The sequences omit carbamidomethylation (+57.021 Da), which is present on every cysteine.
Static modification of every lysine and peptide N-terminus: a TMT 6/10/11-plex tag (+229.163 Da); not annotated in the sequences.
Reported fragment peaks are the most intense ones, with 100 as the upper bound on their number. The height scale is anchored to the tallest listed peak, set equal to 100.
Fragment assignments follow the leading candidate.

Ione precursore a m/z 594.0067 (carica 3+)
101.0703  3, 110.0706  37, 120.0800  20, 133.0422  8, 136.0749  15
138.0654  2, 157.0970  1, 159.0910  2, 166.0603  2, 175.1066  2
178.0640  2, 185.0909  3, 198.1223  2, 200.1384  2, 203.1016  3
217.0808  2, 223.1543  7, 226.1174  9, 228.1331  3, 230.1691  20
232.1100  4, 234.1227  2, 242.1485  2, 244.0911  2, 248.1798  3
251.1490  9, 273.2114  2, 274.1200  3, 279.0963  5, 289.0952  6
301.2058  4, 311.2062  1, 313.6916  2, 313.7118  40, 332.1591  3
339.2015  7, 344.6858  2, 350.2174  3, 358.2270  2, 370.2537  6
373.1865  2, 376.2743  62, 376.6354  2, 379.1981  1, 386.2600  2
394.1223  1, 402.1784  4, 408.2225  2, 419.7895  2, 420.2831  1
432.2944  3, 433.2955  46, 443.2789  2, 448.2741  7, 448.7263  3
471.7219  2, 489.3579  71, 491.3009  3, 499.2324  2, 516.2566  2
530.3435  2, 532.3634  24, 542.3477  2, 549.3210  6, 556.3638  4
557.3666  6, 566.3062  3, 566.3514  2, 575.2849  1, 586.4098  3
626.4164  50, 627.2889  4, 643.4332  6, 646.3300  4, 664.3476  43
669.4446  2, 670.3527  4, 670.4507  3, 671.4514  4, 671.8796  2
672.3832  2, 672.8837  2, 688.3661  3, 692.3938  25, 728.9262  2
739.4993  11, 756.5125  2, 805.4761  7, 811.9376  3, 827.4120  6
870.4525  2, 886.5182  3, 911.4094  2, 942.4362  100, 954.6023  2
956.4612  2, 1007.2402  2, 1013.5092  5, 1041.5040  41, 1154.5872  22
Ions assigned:
imm(H)	110.0706
imm(F)	120.0800
imm(Y)	136.0749
TD internal	217.0808
IH-CO internal	223.1543
intact tag	230.1691
IH internal	251.1490
a1	273.2114
DY internal	279.0963
b1	301.2058
y3++	313.7118
VIH internal	350.2174
y4++	370.2537
y1	376.2743
DYD internal	394.1223
y5++	419.7895
a2	420.2831
b2	448.2741
y2	489.3579
b3	549.3210
y3	626.4164
b9++	646.3300
b4	664.3476
y4	739.4993
b5	827.4120
b6	942.4362
a7	1013.5092
b7	1041.5040
b8	1154.5872
Peptide: AFTDYDVIHLK, 99%
Modified residues: only the fixed ones; Chemical formula: C78[13C]8H132N16[15N]2O22; Theoretical neutral mass: 1778.9973 Da; Matched intensity: 68%; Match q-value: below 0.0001; Precursor neutral mass: 1778.998 Da

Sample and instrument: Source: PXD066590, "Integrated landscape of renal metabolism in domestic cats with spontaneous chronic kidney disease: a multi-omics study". Biological source: Felis catus. Sample details: material: kidney cortex. Proteins were digested with trypsin. Which instrument? Orbitrap Fusion Lumos.